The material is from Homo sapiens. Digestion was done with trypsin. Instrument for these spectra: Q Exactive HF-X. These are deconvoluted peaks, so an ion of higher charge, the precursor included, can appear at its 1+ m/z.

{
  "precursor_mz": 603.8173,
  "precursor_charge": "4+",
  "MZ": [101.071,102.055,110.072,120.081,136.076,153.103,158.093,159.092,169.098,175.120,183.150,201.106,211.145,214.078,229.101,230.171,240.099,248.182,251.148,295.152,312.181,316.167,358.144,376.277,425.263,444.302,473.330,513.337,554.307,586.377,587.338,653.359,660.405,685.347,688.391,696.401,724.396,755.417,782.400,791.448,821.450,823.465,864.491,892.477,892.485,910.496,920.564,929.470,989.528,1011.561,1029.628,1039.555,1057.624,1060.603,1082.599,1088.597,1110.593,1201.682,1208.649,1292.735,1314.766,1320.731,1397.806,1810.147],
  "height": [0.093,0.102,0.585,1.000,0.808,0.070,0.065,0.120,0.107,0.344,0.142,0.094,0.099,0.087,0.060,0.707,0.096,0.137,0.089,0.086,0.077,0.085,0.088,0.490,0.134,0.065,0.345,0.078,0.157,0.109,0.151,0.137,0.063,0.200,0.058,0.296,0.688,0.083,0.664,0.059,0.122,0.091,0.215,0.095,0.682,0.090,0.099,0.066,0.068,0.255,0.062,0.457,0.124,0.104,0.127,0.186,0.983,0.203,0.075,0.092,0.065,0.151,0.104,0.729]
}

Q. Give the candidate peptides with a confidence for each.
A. NK[TMT6plex]DHPAFAPLYFPMELHR, probability 0.99

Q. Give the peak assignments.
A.
| m/z | ion |
|---|---|
| 120.081 | immonium F |
| 1110.593 | b8 |
| 136.076 | immonium Y |
| 230.171 | whole tag |
| 724.396 | b4 |
| 892.485 | b6 |
| 782.400 | y6 |
| 110.072 | immonium H |
| 1039.555 | b7 |
| 175.120 | y1 |
| 696.401 | a4 |
| 1011.561 | a7 |
| 864.491 | a6 |
| 685.347 | y5 |
| 554.307 | y4 |
| 587.338 | b3 |
| 1320.731 | b10 |
| 183.150 | internal-PL-CO |
| 425.263 | y3 |
| 1082.599 | a8 |
| 821.450 | b5 |
| 169.098 | internal-PA |
| 102.055 | immonium E |
| 211.145 | internal-PL |
| 201.106 | internal-PM-CO |
| 1292.735 | a10 |
| 358.144 | internal-PME |
| 295.152 | y2-NH3 |
| 316.167 | internal-PAF |
| 312.181 | y2 |
| 929.470 | y7 |
| 158.093 | y1-NH3 |
| 229.101 | internal-PM |